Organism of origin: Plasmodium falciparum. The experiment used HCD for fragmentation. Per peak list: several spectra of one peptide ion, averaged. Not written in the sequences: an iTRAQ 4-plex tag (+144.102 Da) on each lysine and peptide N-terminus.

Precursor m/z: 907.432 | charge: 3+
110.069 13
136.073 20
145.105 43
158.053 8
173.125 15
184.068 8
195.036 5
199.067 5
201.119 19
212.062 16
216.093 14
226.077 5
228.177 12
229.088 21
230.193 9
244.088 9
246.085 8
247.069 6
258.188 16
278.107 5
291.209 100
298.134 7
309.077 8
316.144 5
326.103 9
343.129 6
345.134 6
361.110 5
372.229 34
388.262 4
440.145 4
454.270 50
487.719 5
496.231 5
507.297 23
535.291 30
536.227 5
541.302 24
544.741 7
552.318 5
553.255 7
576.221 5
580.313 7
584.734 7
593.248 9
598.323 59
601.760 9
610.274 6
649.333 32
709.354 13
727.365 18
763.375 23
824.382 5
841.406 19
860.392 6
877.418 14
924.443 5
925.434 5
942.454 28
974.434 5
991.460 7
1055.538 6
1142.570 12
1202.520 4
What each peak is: 291.209 is y1; 454.270 is y2; 541.302 is y3; 598.323 is y4; 727.365 is y5; 841.406 is y6; 942.454 is y7; 1055.538 is y8; 1142.570 is y9; 258.188 is b1; 372.229 is b2; 535.291 is b3; 649.333 is b4; 763.375 is b5; 877.418 is b6; 991.460 is b7; 580.313 is y4-H2O; 709.354 is y5-H2O; 824.382 is y6-NH3; 924.443 is y7-H2O; 925.434 is y7-NH3; 860.392 is b6-NH3; 974.434 is b7-NH3; 1202.520 is b9-NH3; 230.193 is a1; 507.297 is a3; 173.125 is IS-CO internal; 201.119 is IS internal; 216.093 is TN internal; 226.077 is NE-H2O internal; 229.088 is NN internal; 244.088 is NE internal; 246.085 is NM internal; 247.069 is MD internal; 278.107 is NY internal; 298.134 is DIS-H2O internal; 316.144 is DIS internal; 343.129 is NNN internal; 345.134 is TNE internal; 361.110 is NMD internal; 136.073 is imm(Y); 145.105 is intact tag
Candidate: INYNNNNNNMDISITNEGSYK
Estimated confidence: 0.99
Modifications: only the fixed ones; Residues the ladder does not order: N8-I12